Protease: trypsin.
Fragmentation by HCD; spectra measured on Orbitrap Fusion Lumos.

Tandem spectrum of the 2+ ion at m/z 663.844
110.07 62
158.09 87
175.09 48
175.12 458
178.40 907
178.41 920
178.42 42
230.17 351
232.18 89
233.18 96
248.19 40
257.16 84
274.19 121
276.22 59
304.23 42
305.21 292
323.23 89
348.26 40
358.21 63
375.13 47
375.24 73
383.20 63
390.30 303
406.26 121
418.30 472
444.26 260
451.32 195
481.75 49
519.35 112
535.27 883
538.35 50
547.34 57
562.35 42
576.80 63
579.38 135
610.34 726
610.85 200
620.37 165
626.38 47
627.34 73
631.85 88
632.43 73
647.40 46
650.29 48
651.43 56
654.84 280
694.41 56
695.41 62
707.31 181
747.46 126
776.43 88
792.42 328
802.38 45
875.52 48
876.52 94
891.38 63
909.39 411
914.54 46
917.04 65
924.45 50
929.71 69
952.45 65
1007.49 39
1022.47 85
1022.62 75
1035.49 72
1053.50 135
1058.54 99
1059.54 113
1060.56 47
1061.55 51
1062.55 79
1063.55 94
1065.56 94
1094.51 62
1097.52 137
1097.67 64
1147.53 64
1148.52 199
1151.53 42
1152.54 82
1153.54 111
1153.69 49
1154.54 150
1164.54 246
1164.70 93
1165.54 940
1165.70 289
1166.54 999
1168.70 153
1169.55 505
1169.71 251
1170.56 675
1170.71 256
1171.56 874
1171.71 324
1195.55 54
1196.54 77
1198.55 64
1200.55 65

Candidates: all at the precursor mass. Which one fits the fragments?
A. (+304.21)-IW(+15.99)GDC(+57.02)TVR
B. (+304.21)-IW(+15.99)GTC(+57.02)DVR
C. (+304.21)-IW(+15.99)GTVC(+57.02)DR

A ((+304.21)-IW(+15.99)GDC(+57.02)TVR). Matched b and y ions by option: 12 for A, 8 for B and 6 for C.

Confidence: 90%
Ion assignments: y1-NH3 158.09, y1 175.12, y2-NH3 257.16, y2 274.19, cleaved tag 305.21, y3-NH3 358.21, int(W(+15.99)GD) 375.13, y3 375.24, a1 390.30, b1 418.30, y4 535.27, b2 620.37, y5 650.29, precursor-H2O²⁺ 654.84, y6 707.31, b4 792.42, y7-H2O 891.38, y7 909.39, a5 924.45, b5 952.45, b6-H2O 1035.49, b6 1053.50